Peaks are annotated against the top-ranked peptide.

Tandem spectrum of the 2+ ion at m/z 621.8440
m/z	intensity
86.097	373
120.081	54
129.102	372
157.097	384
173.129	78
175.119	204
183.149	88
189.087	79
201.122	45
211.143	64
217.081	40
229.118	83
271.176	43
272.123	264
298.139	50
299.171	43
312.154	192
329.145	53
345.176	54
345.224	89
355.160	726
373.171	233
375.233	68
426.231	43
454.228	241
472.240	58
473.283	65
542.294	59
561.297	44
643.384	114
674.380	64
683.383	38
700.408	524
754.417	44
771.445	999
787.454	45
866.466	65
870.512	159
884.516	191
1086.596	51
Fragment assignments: imm(L/I) 86.097, a1 129.102, b1 157.097, int TV-28 173.129, y1 175.119, int DT-28 189.087, int TV 201.122, int DT 217.081, y2-17 271.176, b2 272.123, int GLQ 299.171, a3 345.176, y3 345.224, b3-18 355.160, b3 373.171, b4-18 454.228, b4 472.240, y4 473.283, y6 643.384, y7-17 683.383, y7 700.408, y8-17 754.417, y8 771.445, y9 870.512, y11 1086.596
Best candidate: [Carbamyl]-LDTVAGGLQGLR
Chance of being right: 0.99
Chemical formula: C52H91N17O18
Monoisotopic mass: 1241.6728 Da
Backbone bonds with an ion: 9 of 11
Source protein: EMILIN-1 (EMILIN1, Q9Y6C2)
Observed mass: 1241.673 Da

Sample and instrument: Material from Homo sapiens was analysed. Experimental condition: material: lung tissue; clinical group: lung squamous cell carcinoma tumor; method: label-free LC-MS/MS, Q Exactive, basic reversed-phase fractionation; fraction: bRPLC fraction 02. Enzymatic digestion was performed using trypsin. Which fragmentation method? HCD.